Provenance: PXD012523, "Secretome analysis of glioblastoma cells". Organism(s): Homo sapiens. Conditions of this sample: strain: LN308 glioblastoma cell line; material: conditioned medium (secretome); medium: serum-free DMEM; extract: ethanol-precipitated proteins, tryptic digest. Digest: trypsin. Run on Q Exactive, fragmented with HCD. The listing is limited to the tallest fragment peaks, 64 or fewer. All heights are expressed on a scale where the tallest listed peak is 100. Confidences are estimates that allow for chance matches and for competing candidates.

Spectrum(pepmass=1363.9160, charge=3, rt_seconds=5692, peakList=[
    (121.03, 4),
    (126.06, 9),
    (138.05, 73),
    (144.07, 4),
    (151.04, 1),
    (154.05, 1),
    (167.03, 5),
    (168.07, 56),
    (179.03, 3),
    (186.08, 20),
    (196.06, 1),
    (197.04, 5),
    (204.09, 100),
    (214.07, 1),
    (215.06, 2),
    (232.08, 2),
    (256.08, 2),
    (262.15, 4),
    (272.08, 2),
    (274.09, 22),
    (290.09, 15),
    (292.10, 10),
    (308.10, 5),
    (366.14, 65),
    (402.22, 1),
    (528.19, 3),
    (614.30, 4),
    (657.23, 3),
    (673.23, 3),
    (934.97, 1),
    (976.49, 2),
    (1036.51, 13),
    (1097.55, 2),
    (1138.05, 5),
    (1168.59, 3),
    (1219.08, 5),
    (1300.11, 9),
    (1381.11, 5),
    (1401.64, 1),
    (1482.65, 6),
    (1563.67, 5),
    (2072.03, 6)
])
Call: KLC[+57.0215]PDC[+57.0215]PLLAPLNDSR, glycosylated (about 2221 Da of glycan, composition uncertain) - very likely
Marked peaks: 138.05 [HexNAc fragment], 144.07 [HexNAc fragment], 168.07 [HexNAc-2H2O], 186.08 [HexNAc-H2O], 204.09 [HexNAc], 262.15 [y2], 290.09 [NeuGc-H2O], 308.10 [NeuGc], 366.14 [HexHexNAc], 402.22 [b3], 528.19 [Hex2HexNAc], 614.30 [b5], 934.97 [Y0²⁺], 1036.51 [Y1²⁺], 1097.55 [b9], 1138.05 [Y2²⁺], 1168.59 [b10], 1219.08 [Y3²⁺], 1300.11 [Y4²⁺], 2072.03 [Y1]